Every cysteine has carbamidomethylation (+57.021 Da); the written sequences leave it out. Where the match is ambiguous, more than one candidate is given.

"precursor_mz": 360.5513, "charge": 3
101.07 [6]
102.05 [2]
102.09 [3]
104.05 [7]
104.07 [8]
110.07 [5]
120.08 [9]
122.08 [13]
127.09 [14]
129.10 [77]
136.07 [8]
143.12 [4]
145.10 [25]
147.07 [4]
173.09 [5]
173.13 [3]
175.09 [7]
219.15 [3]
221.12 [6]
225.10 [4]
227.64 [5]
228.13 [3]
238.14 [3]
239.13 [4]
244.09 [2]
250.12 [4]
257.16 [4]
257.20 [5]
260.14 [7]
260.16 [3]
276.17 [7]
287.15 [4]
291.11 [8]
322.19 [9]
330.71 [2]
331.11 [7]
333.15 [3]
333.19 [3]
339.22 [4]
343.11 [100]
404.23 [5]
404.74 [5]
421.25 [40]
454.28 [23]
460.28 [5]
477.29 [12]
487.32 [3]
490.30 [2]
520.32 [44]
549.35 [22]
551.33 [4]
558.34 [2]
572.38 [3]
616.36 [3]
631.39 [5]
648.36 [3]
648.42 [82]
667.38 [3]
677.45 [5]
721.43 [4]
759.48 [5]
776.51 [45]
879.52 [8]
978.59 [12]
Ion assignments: 104.05 -> imm. M | 120.08 -> imm. F | 145.10 -> a2 | 173.09 -> b2 | 257.16 -> y2-NH3 | 257.20 -> int(KK) | 260.14 -> int(MK) | 404.23 -> y3-NH3 | 421.25 -> y3 | 454.28 -> y7^2 | 520.32 -> y4 | 631.39 -> y5-NH3 | 648.42 -> y5 | 759.48 -> y6-NH3 | 776.51 -> y6 | 978.59 -> y8
Putative peptide: TAMKKVFRV
Conf.: 99%
Close rivals: none found
Modifications: none
Cleavages seen: 6 of 8
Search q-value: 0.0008
From protein: Adenine DNA glycosylase (MUTYH, Q9UIF7)
Protein positions: 485-493
Measured neutral mass: 1078.632 Da

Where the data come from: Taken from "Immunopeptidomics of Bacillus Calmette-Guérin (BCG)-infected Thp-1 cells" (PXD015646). Sample details: organism: Homo sapiens infected with Mycobacterium bovis BCG; strain: THP-1; material: macrophage-like cells (PMA-differentiated); treatment: infection with BCG-GFP; extract: HLA class I-bound peptides (W6/32 immunoprecipitation); fraction: pooled odd HPLC fractions. Proteolytic digestion was not part of the sample preparation. Source instrument: Orbitrap Fusion Lumos.